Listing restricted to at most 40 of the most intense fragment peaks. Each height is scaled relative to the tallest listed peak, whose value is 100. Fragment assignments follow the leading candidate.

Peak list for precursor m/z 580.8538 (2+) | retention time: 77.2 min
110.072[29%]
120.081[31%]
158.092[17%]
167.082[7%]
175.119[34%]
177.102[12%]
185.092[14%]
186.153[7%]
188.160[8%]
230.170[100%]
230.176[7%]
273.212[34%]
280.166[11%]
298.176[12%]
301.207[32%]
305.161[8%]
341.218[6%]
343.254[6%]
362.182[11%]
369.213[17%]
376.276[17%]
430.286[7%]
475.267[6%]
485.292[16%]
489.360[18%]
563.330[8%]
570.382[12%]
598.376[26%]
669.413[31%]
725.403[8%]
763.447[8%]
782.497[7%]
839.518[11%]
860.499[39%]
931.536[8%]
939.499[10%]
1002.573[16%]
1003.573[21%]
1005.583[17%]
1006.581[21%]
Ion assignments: 120.081 immonium F, 158.092 y1-NH3, 167.082 int. PS-H2O, 175.119 y1, 185.092 int. PS, 230.170 whole tag, 273.212 a1, 280.166 int. PSI-H2O, 298.176 int. PSI, 301.207 b1, 305.161 y2-NH3, 362.182 y3-NH3, 369.213 int. PSIA, 475.267 y4-NH3, 485.292 b3, 563.330 y5, 570.382 a4, 598.376 b4, 669.413 b5, 763.447 y7, 782.497 b6, 839.518 b7, 860.499 y8
Top candidate: [TMT6plex]-APSIALGFR
Est. probability: 99%
Alternatives: none
Explained intensity: 69%
Bonds covered: 8 of 8
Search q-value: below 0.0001
Observed mass: 1159.693 Da
Stretches of unproven order: none

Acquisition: The sample was sourced from Homo sapiens. Protease used: trypsin. MS2 spectra: HCD, acquired on Q Exactive HF.